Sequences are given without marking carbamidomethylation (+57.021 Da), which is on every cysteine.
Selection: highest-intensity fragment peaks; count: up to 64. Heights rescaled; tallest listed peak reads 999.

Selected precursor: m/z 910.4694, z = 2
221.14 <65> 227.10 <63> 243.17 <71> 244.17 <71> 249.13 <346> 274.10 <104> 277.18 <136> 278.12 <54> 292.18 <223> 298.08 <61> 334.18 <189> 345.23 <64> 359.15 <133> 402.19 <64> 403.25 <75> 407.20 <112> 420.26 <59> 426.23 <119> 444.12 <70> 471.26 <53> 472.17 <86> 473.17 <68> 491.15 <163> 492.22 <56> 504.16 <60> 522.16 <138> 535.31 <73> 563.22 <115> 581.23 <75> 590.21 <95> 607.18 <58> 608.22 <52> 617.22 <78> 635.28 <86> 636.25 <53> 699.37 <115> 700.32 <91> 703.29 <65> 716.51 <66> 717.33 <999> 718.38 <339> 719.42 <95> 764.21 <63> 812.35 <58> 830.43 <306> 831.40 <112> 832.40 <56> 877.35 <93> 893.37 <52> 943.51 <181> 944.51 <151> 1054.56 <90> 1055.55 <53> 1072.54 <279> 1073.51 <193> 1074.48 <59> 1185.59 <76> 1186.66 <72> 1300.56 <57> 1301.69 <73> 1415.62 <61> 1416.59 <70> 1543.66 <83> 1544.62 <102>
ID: IYGADDIELLPEAQHK[Label:13C(6)15N(2)]
Estimated probability: 99%
Other possibilities: nothing close
Monoisotopic mass: 1818.9243 Da
Share of listed intensity explained: 65%
Bond coverage: 12 of 15
Source protein: C-1-tetrahydrofolate synthase, cytoplasmic (MTHFD1, P11586)
Residues: 833-848
Species: Homo sapiens
Neutral mass: 1818.924 Da
Residues whose order the peaks leave open: I1-Y2, P11-E12, H15-K16
What each peak is: 249.13: a2; 274.10: y2-H2O; 277.18: b2; 292.18: y2; 334.18: b3; 402.19: y3-H2O; 403.25: y3-NH3; 420.26: y3; 472.17: y8^2+; 491.15: y4; 607.18: a6; 617.22: b6-H2O; 635.28: b6; 699.37: y6-H2O or y12-H2O^2+; 717.33: y6; 718.38: y6 iso1; 812.35: y7-H2O; 830.43: y7; 831.40: y7 iso1; 877.35: b8; 943.51: y8; 1054.56: y9-H2O; 1072.54: y9; 1073.51: y9 iso1; 1185.59: y10; 1186.66: y10 iso1; 1300.56: y11; 1301.69: a12; 1415.62: y12; 1543.66: y14

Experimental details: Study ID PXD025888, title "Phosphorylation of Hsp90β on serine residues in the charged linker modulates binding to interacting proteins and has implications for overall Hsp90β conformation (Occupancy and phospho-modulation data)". Sample organism: Homo sapiens. Instrument of acquisition: Orbitrap Fusion. Fragments were measured at unit resolution, so match them within 0.5 m/z.